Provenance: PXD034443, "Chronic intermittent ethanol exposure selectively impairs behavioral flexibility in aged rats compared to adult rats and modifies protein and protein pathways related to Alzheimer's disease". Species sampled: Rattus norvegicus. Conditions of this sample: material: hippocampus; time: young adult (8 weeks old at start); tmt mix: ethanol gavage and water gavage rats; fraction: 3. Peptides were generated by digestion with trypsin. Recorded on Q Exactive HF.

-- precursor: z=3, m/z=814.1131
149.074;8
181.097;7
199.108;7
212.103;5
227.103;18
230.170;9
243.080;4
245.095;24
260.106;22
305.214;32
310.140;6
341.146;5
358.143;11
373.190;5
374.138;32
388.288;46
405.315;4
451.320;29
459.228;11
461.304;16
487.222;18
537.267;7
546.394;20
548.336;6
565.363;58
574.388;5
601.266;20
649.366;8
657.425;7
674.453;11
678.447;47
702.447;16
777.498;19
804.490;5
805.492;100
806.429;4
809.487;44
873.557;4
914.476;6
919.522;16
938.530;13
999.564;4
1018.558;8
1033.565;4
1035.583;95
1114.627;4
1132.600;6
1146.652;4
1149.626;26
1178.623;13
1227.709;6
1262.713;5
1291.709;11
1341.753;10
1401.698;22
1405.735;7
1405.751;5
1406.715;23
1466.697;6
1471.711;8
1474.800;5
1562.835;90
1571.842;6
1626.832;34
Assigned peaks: int. PE-CO = 199.108 | int. NP = 212.103 | int. PE = 227.103 | b2-NH3 = 243.080 | int. PM(+15.99) = 245.095 | b2 = 260.106 | cleaved tag = 305.214 | int. NPE = 341.146 | int. PEM = 358.143 | b3 = 373.190 | int. PM(+15.99)E = 374.138 | y1 = 451.320 | int. PM(+15.99)EI = 487.222 | int. LK(+304.21) = 546.394 | y2-NH3 = 548.336 | y2 = 565.363 | int. PM(+15.99)EIN = 601.266 | int. QLK(+304.21) = 674.453 | y3 = 678.447 | a4 = 777.498 | b4 = 805.492 | y4 = 809.487 | y5 = 938.530 | y6-NH3 = 1018.558 | y6 = 1035.583 | b7-CH4SO = 1114.627 | y7-NH3 = 1132.600 | y7 = 1149.626 | b7 = 1178.623 | b8-CH4SO = 1227.709 | y8 = 1262.713 | b8 = 1291.709 | b9-CH4SO = 1341.753 | b9 = 1405.751 | y11-CH4SO = 1571.842
Call: MQLK(+304.21)PM(+15.99)EINPEMLNK(+304.21) - highly likely, 85% or MQLK(+304.21)P(+15.99)MEINPEMLNK(+304.21) - less likely, 10%
Localization is not certain.
Formula: C94[13C]14H184N22[15N]4O30S3; Precursor error: -0.4 ppm; Bond coverage: 11 of 14; Protein: Ubiquitin carboxyl-terminal hydrolase isozyme L1 (Uchl1, Q00981); Residues: 1-15; Precursor neutral mass: 2439.317 Da